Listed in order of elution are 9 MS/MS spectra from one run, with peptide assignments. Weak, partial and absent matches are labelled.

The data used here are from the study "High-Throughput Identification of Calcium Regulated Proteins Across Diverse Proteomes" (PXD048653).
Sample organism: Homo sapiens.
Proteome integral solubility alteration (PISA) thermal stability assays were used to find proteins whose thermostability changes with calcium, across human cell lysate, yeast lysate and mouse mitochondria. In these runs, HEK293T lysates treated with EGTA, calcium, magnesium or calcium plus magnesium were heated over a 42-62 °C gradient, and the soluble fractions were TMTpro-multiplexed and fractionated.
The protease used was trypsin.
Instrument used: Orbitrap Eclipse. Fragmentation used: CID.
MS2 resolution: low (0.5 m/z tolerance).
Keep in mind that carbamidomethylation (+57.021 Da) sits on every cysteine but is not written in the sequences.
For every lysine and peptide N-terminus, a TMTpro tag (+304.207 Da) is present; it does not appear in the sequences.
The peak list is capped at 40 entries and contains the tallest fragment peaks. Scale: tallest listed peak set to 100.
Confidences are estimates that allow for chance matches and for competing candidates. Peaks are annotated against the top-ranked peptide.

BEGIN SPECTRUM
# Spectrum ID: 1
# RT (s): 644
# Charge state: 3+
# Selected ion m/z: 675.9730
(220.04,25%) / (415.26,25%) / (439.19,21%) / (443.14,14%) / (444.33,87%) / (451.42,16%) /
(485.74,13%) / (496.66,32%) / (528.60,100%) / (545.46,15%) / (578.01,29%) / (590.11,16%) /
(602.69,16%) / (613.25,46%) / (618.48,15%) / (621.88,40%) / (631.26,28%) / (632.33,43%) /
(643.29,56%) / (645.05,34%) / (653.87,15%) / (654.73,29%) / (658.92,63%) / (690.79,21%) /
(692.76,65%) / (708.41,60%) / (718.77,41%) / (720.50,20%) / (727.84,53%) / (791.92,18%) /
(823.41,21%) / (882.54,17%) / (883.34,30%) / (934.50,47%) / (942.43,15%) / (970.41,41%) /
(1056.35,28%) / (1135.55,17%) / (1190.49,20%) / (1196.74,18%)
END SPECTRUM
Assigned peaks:
444.33  y4+
643.29  y6+
1056.35  y10+
528.60  y10++
653.87  y12++
720.50  b4+
883.34  b5+
970.41  b6+
692.76  b10++
727.84  b11++
791.92  b12++
718.77  b11-H2O++
942.43  a6+ or y9-NH3+
Peptide candidates:
* QDGDYSPDNSAQPGDR (confidence 0.90)
Mods: only the fixed ones | Intensity explained: 43% | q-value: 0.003 | Taxon: Homo sapiens

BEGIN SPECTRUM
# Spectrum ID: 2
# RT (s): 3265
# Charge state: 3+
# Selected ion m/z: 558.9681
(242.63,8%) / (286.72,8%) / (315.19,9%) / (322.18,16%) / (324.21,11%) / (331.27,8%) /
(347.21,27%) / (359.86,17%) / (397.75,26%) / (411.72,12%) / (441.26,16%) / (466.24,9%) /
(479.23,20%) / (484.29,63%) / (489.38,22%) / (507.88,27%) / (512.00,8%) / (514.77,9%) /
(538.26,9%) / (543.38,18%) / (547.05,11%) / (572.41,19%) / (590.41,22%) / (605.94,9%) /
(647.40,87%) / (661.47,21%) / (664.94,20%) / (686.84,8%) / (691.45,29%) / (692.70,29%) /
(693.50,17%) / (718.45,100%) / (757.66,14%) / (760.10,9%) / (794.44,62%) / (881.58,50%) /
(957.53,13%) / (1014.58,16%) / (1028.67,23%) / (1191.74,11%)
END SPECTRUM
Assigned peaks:
347.21  y3+
484.29  y4+
242.63  y4++
647.40  y5+
324.21  y5++
794.44  y6+
397.75  y6++
957.53  y7+
479.23  y7++
1014.58  y8+
507.88  y8++
543.38  y9++
489.38  b2+
590.41  b3+
661.47  b4+
331.27  b4++
718.45  b5+
359.86  b5++
881.58  b6+
441.26  b6++
1028.67  b7+
514.77  b7++
1191.74  b8+
664.94  b9++
466.24  y4-H2O+
572.41  b3-H2O+
286.72  b3-H2O++
Peptide candidates:
* AITAGYFYHTAR (confidence 0.99)
Mods: only the fixed ones | Intensity explained: 80% | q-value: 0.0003 | Taxon: Homo sapiens

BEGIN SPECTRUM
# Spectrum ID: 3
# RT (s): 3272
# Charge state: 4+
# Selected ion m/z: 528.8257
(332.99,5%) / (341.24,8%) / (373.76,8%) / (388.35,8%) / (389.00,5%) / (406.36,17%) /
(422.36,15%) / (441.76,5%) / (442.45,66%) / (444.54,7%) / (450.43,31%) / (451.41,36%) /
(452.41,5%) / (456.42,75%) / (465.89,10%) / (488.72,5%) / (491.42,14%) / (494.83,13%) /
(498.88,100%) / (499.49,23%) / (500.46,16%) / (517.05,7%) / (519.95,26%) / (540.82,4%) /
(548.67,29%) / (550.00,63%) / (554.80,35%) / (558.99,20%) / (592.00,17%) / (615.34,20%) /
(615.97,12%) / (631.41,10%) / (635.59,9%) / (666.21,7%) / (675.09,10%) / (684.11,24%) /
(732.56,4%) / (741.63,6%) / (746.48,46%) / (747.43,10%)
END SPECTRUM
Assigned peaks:
451.41  y1+
442.45  y2++
498.88  y3++
548.67  y4++
592.00  y5++
635.59  y6++
684.11  y7++
456.42  y7+++
741.63  y8++
494.83  y8+++
406.36  b1+
631.41  b3+
746.48  b4+
422.36  b5++
465.89  b6++
558.99  b8++
615.34  b9++
732.56  y8-H2O++
550.00  b8-H2O++
452.41  y1+ isotope
747.43  b4+ isotope
Peptide candidates:
* TPQDPSSVLKK (confidence 0.99)
Mods: only the fixed ones | Intensity explained: 72% | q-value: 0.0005 | Taxon: Homo sapiens

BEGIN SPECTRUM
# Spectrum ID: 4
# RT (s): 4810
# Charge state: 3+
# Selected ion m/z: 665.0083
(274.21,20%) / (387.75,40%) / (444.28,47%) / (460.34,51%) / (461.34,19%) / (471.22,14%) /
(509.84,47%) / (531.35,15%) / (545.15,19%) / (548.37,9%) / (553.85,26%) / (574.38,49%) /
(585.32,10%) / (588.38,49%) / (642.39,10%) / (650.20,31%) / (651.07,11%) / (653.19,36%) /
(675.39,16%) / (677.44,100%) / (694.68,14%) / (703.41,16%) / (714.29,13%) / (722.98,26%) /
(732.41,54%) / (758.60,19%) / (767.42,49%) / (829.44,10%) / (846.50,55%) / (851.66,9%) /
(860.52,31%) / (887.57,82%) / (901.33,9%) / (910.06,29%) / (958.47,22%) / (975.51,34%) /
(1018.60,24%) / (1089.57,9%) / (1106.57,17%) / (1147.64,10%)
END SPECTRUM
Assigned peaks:
274.21  y2+
460.34  y3+
531.35  y4+
588.38  y5+
675.39  y6+
732.41  y7+
846.50  y8+
975.51  y9+
1106.57  y10+
553.85  y10++
548.37  b3+
677.44  b4+
887.57  b6+
1018.60  b7+
509.84  b7++
1147.64  b8+
574.38  b8++
703.41  b11++
860.52  b14++
910.06  b15++
829.44  y8-NH3+
958.47  y9-NH3+
1089.57  y10-NH3+
694.68  b11-H2O++
722.98  b12-H2O++
851.66  b14-H2O++
758.60  b13-H2O++ or y14-NH3++
Peptide candidates:
* GVSEPLMENGSGAWVR (confidence 0.99)
Mods: only the fixed ones | Intensity explained: 73% | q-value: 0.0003 | Taxon: Homo sapiens

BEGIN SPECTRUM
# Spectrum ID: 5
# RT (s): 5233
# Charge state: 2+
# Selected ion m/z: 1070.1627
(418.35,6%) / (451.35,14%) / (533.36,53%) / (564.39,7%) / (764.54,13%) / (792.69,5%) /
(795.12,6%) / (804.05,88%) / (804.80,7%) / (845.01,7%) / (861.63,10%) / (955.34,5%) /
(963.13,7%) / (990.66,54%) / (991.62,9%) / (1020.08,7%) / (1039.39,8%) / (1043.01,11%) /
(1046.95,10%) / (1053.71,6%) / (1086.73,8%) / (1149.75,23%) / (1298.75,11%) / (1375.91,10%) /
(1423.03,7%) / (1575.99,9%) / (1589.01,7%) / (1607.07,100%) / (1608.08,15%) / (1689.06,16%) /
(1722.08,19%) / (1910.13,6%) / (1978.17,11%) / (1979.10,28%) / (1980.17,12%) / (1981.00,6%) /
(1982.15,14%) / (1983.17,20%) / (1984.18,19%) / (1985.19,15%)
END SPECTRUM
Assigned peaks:
451.35  y1+
564.39  y2+
764.54  y4+
990.66  y6+
1423.03  y7+
1607.07  y9+
804.05  y9++
1722.08  y10+
861.63  y10++
418.35  b1+
533.36  b2+
1149.75  b5+
1375.91  b7+
1575.99  b9+
1689.06  b10+
845.01  b10++
1589.01  y9-H2O+
795.12  y9-H2O++
991.62  y6+ isotope
1608.08  y9+ isotope
Peptide candidates:
* IDPSKPESILK (confidence 0.99)
Mods: only the fixed ones | Intensity explained: 68% | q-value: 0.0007 | Taxon: Homo sapiens

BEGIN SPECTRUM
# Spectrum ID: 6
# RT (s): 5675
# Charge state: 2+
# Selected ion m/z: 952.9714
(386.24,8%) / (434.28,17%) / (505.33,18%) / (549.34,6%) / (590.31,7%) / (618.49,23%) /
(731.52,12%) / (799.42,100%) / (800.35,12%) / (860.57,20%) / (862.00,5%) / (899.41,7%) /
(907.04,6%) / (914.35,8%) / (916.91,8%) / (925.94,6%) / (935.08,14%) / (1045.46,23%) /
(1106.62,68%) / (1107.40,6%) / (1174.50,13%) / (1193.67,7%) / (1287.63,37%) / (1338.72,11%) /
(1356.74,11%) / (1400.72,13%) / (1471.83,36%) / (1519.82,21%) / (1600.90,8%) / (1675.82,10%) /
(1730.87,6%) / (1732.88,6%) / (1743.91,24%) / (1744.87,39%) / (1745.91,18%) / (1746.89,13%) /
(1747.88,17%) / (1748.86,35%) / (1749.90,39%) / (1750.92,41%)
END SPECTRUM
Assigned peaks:
386.24  y3+
549.34  y4+
799.42  y6+
914.35  y7+
1045.46  y8+
1174.50  y9+
1287.63  y10+
1400.72  y11+
1471.83  y12+
434.28  b1+
505.33  b2+
618.49  b3+
731.52  b4+
860.57  b5+
1106.62  b7+
1193.67  b8+
1356.74  b9+
1519.82  b10+
1730.87  b12+
1338.72  b9-H2O+
590.31  a3+
800.35  y6+ isotope
Peptide candidates:
* EAILEMDSYYPNR (confidence 0.99)
Mods: only the fixed ones | Intensity explained: 61% | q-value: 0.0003 | Taxon: Homo sapiens

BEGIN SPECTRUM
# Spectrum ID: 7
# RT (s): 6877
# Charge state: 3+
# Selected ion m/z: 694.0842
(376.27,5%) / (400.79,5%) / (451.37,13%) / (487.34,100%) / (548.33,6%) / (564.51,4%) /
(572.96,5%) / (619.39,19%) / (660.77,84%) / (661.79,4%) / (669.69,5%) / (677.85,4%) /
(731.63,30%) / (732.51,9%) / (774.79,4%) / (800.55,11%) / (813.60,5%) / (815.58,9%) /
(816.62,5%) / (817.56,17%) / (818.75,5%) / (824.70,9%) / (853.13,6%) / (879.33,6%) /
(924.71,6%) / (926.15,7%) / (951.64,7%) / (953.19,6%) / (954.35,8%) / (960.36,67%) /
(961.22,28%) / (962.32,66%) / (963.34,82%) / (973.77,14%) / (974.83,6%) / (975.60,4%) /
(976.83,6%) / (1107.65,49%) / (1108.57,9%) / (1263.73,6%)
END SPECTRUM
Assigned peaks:
451.37  y1+
817.56  y4+
973.77  y6+
487.34  y6++
731.63  y10++
853.13  y12++
376.27  b1+
619.39  b3+
1107.65  b7+
1263.73  b9+
815.58  b12++
800.55  y4-NH3+
818.75  y4+ isotope
974.83  y6+ isotope
1108.57  b7+ isotope
Peptide candidates:
* AQDLFLDGVPLRK (confidence 0.99)
Mods: only the fixed ones | Intensity explained: 40% | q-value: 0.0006 | Taxon: Homo sapiens

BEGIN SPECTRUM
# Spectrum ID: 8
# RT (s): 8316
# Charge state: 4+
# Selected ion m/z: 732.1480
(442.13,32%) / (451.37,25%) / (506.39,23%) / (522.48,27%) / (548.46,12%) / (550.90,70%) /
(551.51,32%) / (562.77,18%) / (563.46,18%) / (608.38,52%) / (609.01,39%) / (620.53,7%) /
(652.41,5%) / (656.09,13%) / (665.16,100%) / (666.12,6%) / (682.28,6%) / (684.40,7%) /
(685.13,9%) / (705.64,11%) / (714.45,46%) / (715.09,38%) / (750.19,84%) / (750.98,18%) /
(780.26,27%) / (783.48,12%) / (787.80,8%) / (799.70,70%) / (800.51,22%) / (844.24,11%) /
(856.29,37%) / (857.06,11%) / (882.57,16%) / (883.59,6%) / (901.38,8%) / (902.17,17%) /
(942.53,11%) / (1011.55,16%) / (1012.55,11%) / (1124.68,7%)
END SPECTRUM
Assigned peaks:
451.37  y1+
522.48  y3++
550.90  y4++
608.38  y5++
665.16  y6++
780.26  y8++
844.24  y9++
901.38  y10++
682.28  y12+++
551.51  b2+
652.41  b3+
783.48  b4+
882.57  b5+
1011.55  b6+
506.39  b6++
1124.68  b7+
620.53  b8++
684.40  b9++
750.19  b10++
799.70  b11++
856.29  b12++
1012.55  b6+ isotope
Peptide candidates:
* M[Oxidation]VTMVEIDQMVIDGCKK (confidence 0.75)
* MVTM[Oxidation]VEIDQMVIDGCKK (confidence 0.25)
Taxon: Homo sapiens

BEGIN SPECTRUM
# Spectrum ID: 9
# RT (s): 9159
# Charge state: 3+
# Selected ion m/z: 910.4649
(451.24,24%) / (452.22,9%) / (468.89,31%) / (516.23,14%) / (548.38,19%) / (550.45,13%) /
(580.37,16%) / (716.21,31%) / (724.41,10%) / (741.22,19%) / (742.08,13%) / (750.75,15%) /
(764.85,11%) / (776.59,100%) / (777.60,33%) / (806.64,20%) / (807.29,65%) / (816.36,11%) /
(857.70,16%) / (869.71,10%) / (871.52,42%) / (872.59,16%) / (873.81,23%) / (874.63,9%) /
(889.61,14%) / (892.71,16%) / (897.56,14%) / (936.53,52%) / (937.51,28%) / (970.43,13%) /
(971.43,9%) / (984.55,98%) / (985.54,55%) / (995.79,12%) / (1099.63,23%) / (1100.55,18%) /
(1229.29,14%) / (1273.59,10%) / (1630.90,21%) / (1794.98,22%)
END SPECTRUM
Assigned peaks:
451.24  y1+
580.37  y2+
776.59  y4+
936.53  y5+
468.89  y5++
1099.63  y6+
550.45  y6++
873.81  y12++
724.41  b4+
871.52  b5+
984.55  b6+
716.21  b10++
1630.90  b12+
897.56  b13++
807.29  b12-H2O++
452.22  y1+ isotope
777.60  y4+ isotope
872.59  b5+ isotope
937.51  y5+ isotope
985.54  b6+ isotope
1100.55  y6+ isotope
Peptide candidates:
* SCTAFLPFDSSLYCPVEK (confidence 0.90)
Mods: only the fixed ones | Intensity explained: 73% | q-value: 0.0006 | Taxon: Homo sapiens